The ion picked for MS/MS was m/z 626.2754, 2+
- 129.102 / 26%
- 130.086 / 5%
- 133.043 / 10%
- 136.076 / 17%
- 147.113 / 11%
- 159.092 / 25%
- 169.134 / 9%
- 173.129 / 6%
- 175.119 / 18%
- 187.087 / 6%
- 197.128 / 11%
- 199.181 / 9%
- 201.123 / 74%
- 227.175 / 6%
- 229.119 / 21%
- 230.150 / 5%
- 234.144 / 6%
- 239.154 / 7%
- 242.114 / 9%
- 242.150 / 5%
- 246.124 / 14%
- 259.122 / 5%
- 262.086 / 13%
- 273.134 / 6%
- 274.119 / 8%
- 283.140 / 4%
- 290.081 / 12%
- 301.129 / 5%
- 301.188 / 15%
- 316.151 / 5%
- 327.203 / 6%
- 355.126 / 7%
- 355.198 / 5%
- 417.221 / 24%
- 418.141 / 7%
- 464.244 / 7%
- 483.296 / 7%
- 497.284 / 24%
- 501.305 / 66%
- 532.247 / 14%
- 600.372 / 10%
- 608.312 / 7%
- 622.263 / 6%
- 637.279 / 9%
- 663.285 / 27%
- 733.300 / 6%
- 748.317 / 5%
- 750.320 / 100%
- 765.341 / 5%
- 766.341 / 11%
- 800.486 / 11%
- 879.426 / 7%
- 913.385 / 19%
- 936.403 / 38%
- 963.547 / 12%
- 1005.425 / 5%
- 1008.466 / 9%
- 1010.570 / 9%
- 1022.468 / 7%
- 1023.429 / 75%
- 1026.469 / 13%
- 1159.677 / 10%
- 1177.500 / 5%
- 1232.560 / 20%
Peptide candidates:
1. DISWSMDNQR	almost certain
Elemental formula: C51H78N16O19S; Precursor mass error: +1.0 ppm; Source protein: Actin-interacting protein 1 (g.37896, A0A1B6EZP9); Residues: 107-116
Interpreted peaks: immonium W = 159.09; y1 = 175.12; a2 = 201.12; b2 = 229.12; internal SW-CO = 246.12; internal SW = 274.12; b3 = 316.15; y3 = 417.22; y4 = 532.25; y5 = 663.29; y6-NH3 = 733.30; y6 = 750.32; y7 = 936.40; y8-H2O = 1005.43; y8 = 1023.43

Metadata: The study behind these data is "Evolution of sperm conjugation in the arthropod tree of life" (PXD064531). Sample details: organism: Cuerna striata; material: spermatostyles (pooled from several males); extract: SDS-PAGE gel slice, in-gel tryptic digest; fraction: gel slice 3. Protease for the digest: trypsin. The peptides were measured on Orbitrap Fusion Lumos.